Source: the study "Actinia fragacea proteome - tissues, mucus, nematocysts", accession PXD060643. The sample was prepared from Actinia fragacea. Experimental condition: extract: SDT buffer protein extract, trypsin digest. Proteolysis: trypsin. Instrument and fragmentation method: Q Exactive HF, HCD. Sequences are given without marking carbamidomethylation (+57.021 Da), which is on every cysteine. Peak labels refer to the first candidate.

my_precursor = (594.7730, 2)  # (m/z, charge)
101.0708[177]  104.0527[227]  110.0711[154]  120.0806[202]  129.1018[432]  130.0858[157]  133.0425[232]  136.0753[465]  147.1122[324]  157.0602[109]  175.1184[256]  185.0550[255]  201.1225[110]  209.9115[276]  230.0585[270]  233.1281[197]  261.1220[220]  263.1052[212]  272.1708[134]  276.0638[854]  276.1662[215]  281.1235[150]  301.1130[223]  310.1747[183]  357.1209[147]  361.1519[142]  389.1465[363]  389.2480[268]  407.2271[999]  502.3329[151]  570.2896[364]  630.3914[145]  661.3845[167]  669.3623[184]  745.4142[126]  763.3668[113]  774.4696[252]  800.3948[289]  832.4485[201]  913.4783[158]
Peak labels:
m/z 147.1122: y1
m/z 310.1747: y2
m/z 407.2271: y3
m/z 570.2896: y4
m/z 669.3623: y5
m/z 800.3948: y6
m/z 913.4783: y7
m/z 276.0638: b2
m/z 389.1465: b3
m/z 129.1018: y1-H2O
m/z 130.0858: y1-NH3
m/z 133.0425: a1
m/z 361.1519: a3
m/z 233.1281: int(YP-CO)
m/z 261.1220: int(YP)
m/z 104.0527: imm(M)
m/z 136.0753: imm(Y)
First choice: CDIMVYPYK, confident
Modified residues: only the fixed ones
Elemental formula: C54H81N11O15S2
Precursor error: -3.4 ppm
Share of listed intensity explained: 57%
Backbone bonds with an ion: 7 of 8
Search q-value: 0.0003
Observed mass: 1187.531 Da
Cleavage: one end was not made by the enzyme
Residues the ladder does not order: C1-D2